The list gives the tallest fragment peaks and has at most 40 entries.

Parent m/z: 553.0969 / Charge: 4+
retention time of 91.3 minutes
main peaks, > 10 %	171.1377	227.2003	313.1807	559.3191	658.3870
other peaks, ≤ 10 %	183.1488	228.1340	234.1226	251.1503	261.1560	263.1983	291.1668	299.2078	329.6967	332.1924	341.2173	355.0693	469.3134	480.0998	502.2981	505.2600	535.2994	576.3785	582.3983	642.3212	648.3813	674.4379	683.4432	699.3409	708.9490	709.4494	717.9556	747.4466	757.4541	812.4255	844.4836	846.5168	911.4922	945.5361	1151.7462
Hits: {"[Carbamidomethyl]-IKTLAVKAIGVITSVVGGLAGGK": 0.55, "IK[Carbamidomethyl]TLAVKAIGVITSVVGGLAGGK": 0.20}
Explained peaks (first sequence): 228.1340 [int(GGL)] | 261.1560 [y3] | 299.2078 [b2] | 329.6967 [y8++] | 332.1924 [y4] | 341.2173 [int(AIGV)] | 502.2981 [y6] | 559.3191 [y7] | 576.3785 [b11++] | 658.3870 [y8] | 674.4379 [b13-H2O++] | 683.4432 [b6] | 717.9556 [b14-H2O++] | 757.4541 [y9] | 844.4836 [y10] | 945.5361 [y11] | 1151.7462 [b11]

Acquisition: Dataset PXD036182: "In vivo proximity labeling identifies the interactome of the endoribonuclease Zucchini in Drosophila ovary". The sample derives from Drosophila melanogaster. Sample conditions: material: ovary; genotype: transgenic Zucchini-TurboID; treatment: bait: Zucchini-TurboID; extract: streptavidin-enriched biotinylated peptides. Enzymatic digestion was performed using trypsin. Note that the data were acquired on Orbitrap Eclipse with HCD fragmentation.